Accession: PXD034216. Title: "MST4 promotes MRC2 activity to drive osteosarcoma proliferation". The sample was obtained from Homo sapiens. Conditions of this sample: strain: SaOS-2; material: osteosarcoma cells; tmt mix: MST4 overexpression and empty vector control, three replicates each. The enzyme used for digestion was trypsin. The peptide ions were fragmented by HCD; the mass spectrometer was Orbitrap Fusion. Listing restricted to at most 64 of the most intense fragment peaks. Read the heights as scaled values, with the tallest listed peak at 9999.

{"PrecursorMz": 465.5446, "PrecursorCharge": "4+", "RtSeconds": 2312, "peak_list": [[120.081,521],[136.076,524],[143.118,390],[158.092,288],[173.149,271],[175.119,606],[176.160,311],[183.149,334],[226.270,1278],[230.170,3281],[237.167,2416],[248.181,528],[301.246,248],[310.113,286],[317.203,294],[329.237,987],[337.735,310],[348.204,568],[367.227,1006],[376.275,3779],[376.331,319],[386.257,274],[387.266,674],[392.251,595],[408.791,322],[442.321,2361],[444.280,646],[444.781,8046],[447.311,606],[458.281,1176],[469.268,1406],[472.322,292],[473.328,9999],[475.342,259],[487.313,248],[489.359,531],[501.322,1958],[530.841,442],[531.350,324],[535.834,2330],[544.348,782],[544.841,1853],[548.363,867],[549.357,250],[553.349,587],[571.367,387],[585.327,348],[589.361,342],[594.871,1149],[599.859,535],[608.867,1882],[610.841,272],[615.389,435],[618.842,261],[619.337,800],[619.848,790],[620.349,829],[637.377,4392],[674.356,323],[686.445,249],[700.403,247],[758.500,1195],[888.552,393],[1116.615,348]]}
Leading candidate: [TMT6plex]-SK[TMT6plex]VDISQGIPK[TMT6plex] [99%]
Elemental formula: C75[13C]12H150N17[15N]3O23 | Intensity explained: 60% | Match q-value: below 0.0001 | From protein: 60S ribosomal export protein NMD3 (NMD3, Q96D46) | Observed mass: 1858.149 Da | Order not fixed by the main ion series: none
Marked peaks: 230.170 whole tag, 237.167 y(2) 2+, 317.203 b(1), 337.735 b(2) 2+, 376.275 y(1), 387.266 b(3) 2+, 444.781 b(4) 2+, 473.328 y(2), 501.322 b(5) 2+, 535.834 b(6)-H2O 2+, 544.841 b(6) 2+, 599.859 b(7)-H2O 2+, 608.867 b(7) 2+, 637.377 b(8) 2+, 888.552 b(4)